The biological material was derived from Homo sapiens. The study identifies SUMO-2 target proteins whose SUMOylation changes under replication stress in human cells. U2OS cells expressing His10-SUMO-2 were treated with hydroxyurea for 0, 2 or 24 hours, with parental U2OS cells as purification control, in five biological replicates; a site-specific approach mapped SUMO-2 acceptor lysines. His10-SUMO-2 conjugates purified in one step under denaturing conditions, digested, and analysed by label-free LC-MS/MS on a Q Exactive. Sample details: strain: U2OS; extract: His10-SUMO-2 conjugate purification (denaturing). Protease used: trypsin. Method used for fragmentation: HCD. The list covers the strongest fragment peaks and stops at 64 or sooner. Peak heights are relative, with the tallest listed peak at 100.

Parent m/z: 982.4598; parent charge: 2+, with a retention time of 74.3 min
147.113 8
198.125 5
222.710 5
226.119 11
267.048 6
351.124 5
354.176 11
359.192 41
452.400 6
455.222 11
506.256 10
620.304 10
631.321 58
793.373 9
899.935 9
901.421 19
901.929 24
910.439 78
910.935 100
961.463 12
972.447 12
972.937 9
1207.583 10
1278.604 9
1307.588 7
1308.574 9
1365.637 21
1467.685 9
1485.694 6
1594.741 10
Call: [+43.0058]-TPQQTSASQQMLNFPDK
Match probability: 0.99
Monoisotopic mass: 1962.9105 Da; Backbone bonds with an ion: 10 of 16; From protein: SWI/SNF complex subunit SMARCC2 (SMARCC2, Q8TAQ2); Measured neutral mass: 1962.905 Da; Order not shown by the fragments: P2-Q3, Q4-T5, S8-Q9, Q10-L12, P15-D16
Assigned peaks:
- y1, 147.113
- internal PQ-CO, 198.125
- internal PQ, 226.119
- internal PQQ, 354.176
- y3, 359.192
- internal PQQT, 455.222
- y4, 506.256
- y5, 620.304
- y16-H2O 2+, 901.421
- y16-NH3 2+, 901.929
- y16 2+, 910.439
- y16 2+ M+1, 910.935
- b9, 972.447
- y10, 1207.583
- y11, 1278.604
- y12, 1365.637
- y14, 1594.741